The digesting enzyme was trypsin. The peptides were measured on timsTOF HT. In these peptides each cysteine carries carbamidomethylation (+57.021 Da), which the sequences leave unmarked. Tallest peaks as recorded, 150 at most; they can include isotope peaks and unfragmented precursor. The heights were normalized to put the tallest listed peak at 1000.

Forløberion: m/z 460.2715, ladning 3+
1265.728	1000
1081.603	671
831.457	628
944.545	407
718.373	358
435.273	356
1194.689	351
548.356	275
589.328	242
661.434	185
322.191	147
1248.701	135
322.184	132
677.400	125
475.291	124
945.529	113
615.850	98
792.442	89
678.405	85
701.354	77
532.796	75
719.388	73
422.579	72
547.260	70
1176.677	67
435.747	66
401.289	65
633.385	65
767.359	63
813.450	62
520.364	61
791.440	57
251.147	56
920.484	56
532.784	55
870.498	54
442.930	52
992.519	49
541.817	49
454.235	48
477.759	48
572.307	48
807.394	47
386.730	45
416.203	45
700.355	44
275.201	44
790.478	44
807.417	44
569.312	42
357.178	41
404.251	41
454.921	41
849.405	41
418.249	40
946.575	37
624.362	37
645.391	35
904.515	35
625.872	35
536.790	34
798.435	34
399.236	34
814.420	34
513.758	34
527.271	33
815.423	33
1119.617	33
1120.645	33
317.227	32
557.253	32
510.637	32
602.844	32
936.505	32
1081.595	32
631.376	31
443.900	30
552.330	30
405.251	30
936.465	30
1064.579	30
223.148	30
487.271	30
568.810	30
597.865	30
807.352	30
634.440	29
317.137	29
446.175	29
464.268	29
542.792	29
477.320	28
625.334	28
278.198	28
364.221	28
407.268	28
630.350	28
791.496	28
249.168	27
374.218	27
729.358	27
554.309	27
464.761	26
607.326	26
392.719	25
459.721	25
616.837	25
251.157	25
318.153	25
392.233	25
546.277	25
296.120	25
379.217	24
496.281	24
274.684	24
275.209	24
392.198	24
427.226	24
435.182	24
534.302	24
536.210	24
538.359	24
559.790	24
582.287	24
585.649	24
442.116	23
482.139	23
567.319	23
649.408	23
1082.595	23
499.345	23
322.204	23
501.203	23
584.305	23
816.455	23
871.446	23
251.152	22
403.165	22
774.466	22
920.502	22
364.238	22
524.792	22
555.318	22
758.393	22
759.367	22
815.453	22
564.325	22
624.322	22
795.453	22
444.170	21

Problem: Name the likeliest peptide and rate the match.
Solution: IALHIIENAEKK, 99%

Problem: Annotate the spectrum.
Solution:
internal-LH: 251.152
b5^2: 274.684
y2: 275.209
internal-IEN: 357.178
y3: 404.251
y11^3: 422.579
b4: 435.273
internal-ENAE: 444.170
y8-NH3^2: 464.268
y4: 475.291
internal-LHII: 477.320
a5: 520.364
y9-NH3^2: 532.796
b5: 548.356
y5-NH3: 572.307
y5: 589.328
y11-H2O^2: 624.362
b6: 661.434
y6-H2O: 700.355
y6-NH3: 701.354
y6: 718.373
b7: 790.478
y7-H2O: 813.450
y7-NH3: 814.420
y7-NH3 M+1: 815.423
y7: 831.457
b8: 904.515
y8: 944.545
y9-NH3: 1064.579
y9: 1081.603
y10-H2O: 1176.677
y10: 1194.689
y11-NH3: 1248.701
y11: 1265.728